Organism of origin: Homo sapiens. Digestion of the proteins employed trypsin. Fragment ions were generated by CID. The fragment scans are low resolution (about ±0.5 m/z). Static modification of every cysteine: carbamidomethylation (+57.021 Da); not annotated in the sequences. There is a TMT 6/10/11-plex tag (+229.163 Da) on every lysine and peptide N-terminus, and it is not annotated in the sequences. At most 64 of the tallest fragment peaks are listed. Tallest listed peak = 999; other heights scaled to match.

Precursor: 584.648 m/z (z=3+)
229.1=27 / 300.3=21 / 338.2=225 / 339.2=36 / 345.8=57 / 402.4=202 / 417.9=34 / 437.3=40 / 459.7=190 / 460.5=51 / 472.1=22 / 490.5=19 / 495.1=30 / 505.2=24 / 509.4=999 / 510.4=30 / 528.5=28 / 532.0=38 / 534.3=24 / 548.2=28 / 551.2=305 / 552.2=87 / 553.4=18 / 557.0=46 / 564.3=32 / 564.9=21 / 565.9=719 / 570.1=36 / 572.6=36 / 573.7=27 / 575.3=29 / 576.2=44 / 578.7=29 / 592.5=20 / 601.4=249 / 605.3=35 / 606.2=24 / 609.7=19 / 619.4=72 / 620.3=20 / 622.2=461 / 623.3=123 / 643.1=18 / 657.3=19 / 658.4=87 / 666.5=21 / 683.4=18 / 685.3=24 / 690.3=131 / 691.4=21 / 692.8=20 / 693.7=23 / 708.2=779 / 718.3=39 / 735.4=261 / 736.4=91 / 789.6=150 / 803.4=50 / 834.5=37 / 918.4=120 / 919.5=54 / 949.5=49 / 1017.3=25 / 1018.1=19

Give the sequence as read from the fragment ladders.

Since the precursor at m/z 584.648 has charge 3+, its neutral mass is 1750.922 Da.

From the C-terminus, the y series, with water plus one proton (19.018) as its origin:
y2 338.2: +319.2 = possibly R + Y
y3 437.3: +99.1 = V
y4 551.2: +113.9 = N
y5 622.2: +71.0 = A
y6 735.4: +113.2 = L/I
y7 834.5: +99.1 = V
y8 949.5: +115.0 = D
Last y ion to MH+: 802.4 = an unassigned stretch

b fragments, read from the N-terminus, starting with one proton (1.007):
b 548.2: +547.2 = an unassigned stretch
b 619.4: +71.2 = A
b 690.3: +70.9 = A
b 803.4: +113.1 = L/I
b 918.4: +115.0 = D

Sequence with mass gaps: [547.2]AALDVLANV[319.2]. L is written for L/I.

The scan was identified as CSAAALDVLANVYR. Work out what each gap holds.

[+229.1629]-C[+57.0215]SA weighs 547.263, for the gap of 547.2.
YR weighs 319.164, for the gap of 319.2.
The peptide's calculated mass is 1750.924 Da.

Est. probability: 99%
Fragment assignments:
- 338.2: y2
- 402.4: b6^2
- 417.9: y7^2
- 437.3: y3
- 459.7: b7^2
- 509.4: b8^2
- 532.0: y9^2
- 548.2: b3
- 551.2: y4
- 552.2: y4+i
- 565.9: b9^2
- 601.4: b10^2
- 605.3: y5-NH3
- 619.4: b4
- 620.3: b4+i
- 622.2: y5
- 623.3: y5+i
- 658.4: b11^2
- 690.3: b5
- 691.4: b5+i
- 708.2: b12^2
- 735.4: y6
- 736.4: y6+i
- 789.6: b13^2
- 803.4: b6
- 834.5: y7
- 918.4: b7
- 919.5: b7+i
- 949.5: y8